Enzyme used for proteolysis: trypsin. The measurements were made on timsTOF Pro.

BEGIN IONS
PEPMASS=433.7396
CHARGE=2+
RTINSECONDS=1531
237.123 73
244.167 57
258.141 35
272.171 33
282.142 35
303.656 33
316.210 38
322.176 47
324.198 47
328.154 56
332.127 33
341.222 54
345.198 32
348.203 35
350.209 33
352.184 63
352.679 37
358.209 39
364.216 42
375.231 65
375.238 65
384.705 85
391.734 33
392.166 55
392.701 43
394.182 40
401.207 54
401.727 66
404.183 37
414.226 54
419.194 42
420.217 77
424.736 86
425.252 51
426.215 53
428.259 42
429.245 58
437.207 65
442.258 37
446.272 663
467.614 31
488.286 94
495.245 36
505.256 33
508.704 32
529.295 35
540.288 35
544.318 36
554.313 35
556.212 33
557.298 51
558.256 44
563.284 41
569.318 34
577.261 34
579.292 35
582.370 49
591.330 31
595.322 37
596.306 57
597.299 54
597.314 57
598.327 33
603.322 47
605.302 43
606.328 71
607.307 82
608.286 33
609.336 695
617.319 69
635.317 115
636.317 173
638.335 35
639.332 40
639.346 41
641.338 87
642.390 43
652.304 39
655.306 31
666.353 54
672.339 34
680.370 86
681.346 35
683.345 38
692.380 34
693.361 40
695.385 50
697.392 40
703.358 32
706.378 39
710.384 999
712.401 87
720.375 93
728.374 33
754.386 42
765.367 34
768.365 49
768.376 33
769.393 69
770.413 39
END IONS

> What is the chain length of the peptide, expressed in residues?
A total of 8 residues.

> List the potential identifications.
GVTYATVR
Assignment confidence: 0.98
Lower-ranked matches: none

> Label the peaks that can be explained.
375.238 y3, 446.272 y4, 609.336 y5, 710.384 y6, 358.209 y3-NH3, 428.259 y4-H2O, 429.245 y4-NH3, 591.330 y5-H2O, 692.380 y6-H2O, 693.361 y6-NH3, 424.736 precursor-H2O 2+, 437.207 TYAT internal